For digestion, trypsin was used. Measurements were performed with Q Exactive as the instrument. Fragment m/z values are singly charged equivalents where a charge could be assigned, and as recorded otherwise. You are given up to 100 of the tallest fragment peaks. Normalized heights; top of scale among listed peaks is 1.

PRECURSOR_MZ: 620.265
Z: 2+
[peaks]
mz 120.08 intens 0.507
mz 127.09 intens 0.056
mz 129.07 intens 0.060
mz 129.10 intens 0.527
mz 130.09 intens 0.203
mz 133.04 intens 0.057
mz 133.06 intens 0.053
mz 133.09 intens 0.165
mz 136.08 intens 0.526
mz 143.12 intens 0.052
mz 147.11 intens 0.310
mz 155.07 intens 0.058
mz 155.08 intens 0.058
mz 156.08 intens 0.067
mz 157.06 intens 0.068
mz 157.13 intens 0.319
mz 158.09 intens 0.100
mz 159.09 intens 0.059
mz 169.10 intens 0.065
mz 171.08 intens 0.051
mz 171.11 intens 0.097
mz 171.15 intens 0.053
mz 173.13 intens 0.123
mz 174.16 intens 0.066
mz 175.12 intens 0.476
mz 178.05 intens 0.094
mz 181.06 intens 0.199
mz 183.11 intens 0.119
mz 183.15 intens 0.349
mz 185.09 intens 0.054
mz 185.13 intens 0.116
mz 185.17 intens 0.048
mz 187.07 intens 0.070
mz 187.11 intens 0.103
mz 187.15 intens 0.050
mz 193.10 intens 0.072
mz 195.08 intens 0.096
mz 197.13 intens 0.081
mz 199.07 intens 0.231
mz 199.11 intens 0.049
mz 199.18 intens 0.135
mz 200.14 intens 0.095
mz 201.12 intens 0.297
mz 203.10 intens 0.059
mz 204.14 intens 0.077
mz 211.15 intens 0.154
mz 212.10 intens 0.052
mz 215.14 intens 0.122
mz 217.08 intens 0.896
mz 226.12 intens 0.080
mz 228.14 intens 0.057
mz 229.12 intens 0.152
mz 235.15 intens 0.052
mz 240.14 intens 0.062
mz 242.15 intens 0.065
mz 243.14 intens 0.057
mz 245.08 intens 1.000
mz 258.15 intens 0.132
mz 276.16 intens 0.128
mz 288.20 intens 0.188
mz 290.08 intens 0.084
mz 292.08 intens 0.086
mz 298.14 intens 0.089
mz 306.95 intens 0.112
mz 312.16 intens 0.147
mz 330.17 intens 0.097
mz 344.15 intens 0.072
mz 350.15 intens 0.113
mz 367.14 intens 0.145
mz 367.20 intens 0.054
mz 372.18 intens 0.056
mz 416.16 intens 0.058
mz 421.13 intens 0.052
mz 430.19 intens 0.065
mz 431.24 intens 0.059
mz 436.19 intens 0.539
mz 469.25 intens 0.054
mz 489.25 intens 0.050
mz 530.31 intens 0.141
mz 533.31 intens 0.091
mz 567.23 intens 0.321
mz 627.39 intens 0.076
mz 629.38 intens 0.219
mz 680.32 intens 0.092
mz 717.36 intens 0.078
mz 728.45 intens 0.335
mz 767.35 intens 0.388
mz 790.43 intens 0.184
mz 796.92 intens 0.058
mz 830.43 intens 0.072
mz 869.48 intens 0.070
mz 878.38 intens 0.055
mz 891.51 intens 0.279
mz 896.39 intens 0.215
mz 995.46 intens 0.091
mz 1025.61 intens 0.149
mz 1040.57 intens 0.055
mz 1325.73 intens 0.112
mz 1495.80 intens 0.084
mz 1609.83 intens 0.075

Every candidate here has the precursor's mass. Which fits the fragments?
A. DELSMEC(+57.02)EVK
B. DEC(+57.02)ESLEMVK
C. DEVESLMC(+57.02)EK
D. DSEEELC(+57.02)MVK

Which one? C, DEVESLMC(+57.02)EK. Counting the matched b and y ions gives 3 for A, 3 for B, 10 for C and 1 for D.

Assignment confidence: 0.99
Annotated peaks: 245.08 (b2) | 217.08 (a2) | 436.19 (y3) | 129.10 (y1-18) | 767.35 (y6) | 567.23 (y4) | 147.11 (y1) | 896.39 (y7) | 130.09 (y1-17) | 258.15 (y2-18) | 276.16 (y2) | 680.32 (y5) | 995.46 (y8) | 344.15 (b3) | 133.04 (immonium C(cam)) | 878.38 (y7-18) | 421.13 (internal MC(+57.02)E)